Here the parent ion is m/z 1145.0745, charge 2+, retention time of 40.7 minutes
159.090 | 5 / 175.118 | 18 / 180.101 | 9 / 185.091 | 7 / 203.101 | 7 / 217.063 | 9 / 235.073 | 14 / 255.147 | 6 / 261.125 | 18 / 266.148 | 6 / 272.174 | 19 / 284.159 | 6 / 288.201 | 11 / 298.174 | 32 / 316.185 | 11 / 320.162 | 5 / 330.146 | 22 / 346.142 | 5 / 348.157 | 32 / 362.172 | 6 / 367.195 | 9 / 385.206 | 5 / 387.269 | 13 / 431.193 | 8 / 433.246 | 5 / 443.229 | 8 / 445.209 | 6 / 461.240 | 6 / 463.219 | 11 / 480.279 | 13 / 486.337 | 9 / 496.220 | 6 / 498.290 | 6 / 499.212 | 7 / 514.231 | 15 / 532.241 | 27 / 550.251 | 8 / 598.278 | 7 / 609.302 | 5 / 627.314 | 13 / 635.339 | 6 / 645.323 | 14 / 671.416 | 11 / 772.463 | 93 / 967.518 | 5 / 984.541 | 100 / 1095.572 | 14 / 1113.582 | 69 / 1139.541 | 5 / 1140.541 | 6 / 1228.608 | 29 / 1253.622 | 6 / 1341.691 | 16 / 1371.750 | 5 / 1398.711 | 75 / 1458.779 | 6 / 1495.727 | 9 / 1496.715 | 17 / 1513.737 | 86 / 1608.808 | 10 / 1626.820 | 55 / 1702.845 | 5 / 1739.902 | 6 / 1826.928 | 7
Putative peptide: TTIM[Oxidation]SIIN[Deamidated]GLDEPDTGQVVLR
Probability: 99%
Molecular formula: C97H165N25O36S
Calculated mass: 2288.1570 Da
Mass error: -9.8 ppm
Intensity explained: 82%
Bond coverage: 17 of 20
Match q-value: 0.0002
Source protein: ABC transporter related (Fjoh_4996, A5F9X7)
Organism: Flavobacterium johnsoniae
Stretches of unproven order: P13-D14, G16-Q17
Fragment annotation:
175.118,y1 +R
288.201,y2 +L
387.269,y3 +V
486.337,y4 +V
671.416,y6 +GQ
772.463,y7 +T
984.541,y9 +PD
1113.582,y10 +E
1228.608,y11 +D
1341.691,y12 +L
1398.711,y13 +G
1513.737,y14 +N[Deamidated]
1626.820,y15 +I
1739.902,y16 +I
1826.928,y17 +S
203.101,b2 +TT
316.185,b3 +I
463.219,b4 +M[Oxidation]
550.251,b5 +S
967.518,y9-NH3
1095.572,y10-H2O
1495.727,y14-H2O
1496.715,y14-NH3
1608.808,y15-H2O
185.091,b2-H2O
298.174,b3-H2O
445.209,b4-H2O
532.241,b5-H2O
645.323,b6-H2O
217.063,int. M[Oxidation]S-H2O
235.073,int. M[Oxidation]S
261.125,int. IM[Oxidation]
330.146,int. IM[Oxidation]S-H2O
348.157,int. IM[Oxidation]S
362.172,int. TIM[Oxidation]
461.240,int. IM[Oxidation]SI
499.212,int. PDTGQ
598.278,int. PDTGQV

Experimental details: Sampled organism(s): Flavobacterium johnsoniae UW101. Experimental condition: strain: UW101; material: soluble fraction; extract: SDS-PAGE gel bands, trypsin digest. The digest was prepared with trypsin. Data were collected on Orbitrap Fusion Lumos.